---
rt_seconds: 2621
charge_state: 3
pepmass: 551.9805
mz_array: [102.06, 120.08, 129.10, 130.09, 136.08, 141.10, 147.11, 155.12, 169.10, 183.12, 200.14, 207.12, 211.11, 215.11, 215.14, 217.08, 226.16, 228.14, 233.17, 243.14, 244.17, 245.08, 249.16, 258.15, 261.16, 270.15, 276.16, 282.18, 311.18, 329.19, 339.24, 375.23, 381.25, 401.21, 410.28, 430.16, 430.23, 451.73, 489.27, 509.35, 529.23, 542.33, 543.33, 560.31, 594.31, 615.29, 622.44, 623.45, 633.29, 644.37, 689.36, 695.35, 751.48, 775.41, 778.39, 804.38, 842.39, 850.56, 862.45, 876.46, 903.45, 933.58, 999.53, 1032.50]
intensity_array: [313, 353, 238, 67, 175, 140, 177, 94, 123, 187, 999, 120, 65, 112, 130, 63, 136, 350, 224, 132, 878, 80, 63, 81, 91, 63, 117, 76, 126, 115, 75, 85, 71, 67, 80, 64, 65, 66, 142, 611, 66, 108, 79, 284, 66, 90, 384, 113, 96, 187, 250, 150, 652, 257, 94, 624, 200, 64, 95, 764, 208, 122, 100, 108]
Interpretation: KPIAVLEVDEANVEK 99%
Formula: C73H124N18O25
Calculated mass: 1652.8985 Da
Bond coverage: 13 of 14
Protein's organism: Leuconostoc gelidum
Measured neutral mass: 1652.920 Da
Fragment assignments:
102.06 imm(E)
129.10 y(1)-H2O
130.09 y(1)-NH3
147.11 y(1)
226.16 b(2)
258.15 y(2)-H2O
276.16 y(2)
282.18 int. PIA
339.24 b(3)
375.23 y(3)
381.25 int. PIAV
410.28 b(4)
430.16 int. DEAN
489.27 y(4)
509.35 b(5)
560.31 y(5)
622.44 b(6)
689.36 y(6)
751.48 b(7)
804.38 y(7)
850.56 b(8)
903.45 y(8)
1032.50 y(9)
Probable second peptide in the scan: NLTMTIADPK, 2+, precursor 552.30. Ions: b(2) 228.14, y(2) 244.17, b(3) 329.19, y(4) 430.23, y(6) 644.37, y(7) 775.41, y(8) 876.46

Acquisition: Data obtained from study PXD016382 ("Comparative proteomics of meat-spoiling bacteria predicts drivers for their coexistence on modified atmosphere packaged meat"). Conditions of this sample: material: bacterial cells; medium: meat simulation medium; time: exponential growth phase. Proteins were subjected to digestion with trypsin. Precursors were fragmented using HCD; instrument: Q Exactive HF-X.